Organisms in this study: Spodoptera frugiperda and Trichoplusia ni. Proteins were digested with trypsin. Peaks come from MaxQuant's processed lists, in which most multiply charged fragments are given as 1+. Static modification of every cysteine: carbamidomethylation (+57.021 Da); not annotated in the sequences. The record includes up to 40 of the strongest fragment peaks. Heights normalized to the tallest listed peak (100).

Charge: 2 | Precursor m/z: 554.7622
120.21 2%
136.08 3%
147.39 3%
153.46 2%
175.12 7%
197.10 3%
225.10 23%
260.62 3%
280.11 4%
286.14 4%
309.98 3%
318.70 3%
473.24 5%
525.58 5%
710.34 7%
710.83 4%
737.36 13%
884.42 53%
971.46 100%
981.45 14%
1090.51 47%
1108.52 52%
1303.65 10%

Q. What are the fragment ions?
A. 971.46 [y8], 884.42 [y7], 1108.52 [p], 225.10 [b2], 737.36 [y6], 175.12 [y1], 197.10 [a2]

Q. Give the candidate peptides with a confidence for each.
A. {"HSFGEQTFR": 0.99}